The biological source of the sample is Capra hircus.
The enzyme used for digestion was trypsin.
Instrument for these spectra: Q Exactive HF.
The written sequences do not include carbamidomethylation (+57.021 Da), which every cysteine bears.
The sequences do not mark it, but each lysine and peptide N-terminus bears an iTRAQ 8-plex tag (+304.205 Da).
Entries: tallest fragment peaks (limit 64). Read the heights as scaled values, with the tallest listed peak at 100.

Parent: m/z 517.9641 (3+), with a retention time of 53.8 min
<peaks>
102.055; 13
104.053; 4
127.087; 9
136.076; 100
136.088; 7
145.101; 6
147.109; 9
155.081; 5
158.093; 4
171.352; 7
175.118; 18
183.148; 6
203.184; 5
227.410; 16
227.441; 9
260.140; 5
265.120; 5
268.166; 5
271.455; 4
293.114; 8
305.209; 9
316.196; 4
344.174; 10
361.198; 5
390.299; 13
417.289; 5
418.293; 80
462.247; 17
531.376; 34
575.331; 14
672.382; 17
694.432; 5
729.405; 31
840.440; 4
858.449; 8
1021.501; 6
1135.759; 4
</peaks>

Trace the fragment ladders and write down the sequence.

The precursor m/z of 517.9641 at charge 3+ translates to a neutral mass of 1550.870 Da.

The y ions, taken from the C-terminus, build up from water plus a proton (19.018):
y1 175.118: +156.100 = R
y2 361.198: +186.080 = W
y3 462.247: +101.049 = T
y4 575.331: +113.084 = L/I
y5 672.382: +97.051 = P
y6 729.405: +57.023 = G
y7 858.449: +129.044 = E
y8 1021.501: +163.052 = Y
The whole peptide (MH+) lies 530.38 above the last y ion, matching a mass that would fit L/I + L/I, after taking off the terminal +304.21

b ladder as read from the N-terminus, with a proton (1.007) as the base:
b1 418.293: +417.286 = L/I with the terminal +304.21
b2 531.376: +113.083 = L/I
b3 694.432: +163.056 = Y

The match is LIYEGPLTWR (calculated mass 1550.876 Da). These steps cannot tell L from I.

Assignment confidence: firm
Interpreted peaks:
- 175.12: y1
- 361.20: y2
- 462.25: y3
- 575.33: y4
- 672.38: y5
- 729.41: y6
- 858.45: y7
- 1021.50: y8
- 418.29: b1
- 531.38: b2
- 694.43: b3
- 158.09: y1-NH3
- 344.17: y2-NH3
- 840.44: y7-H2O
- 390.30: a1
- 127.09: int GP-CO
- 155.08: int GP
- 265.12: int YE-CO
- 268.17: int GPL
- 293.11: int YE
- 102.06: imm E
- 136.08: imm Y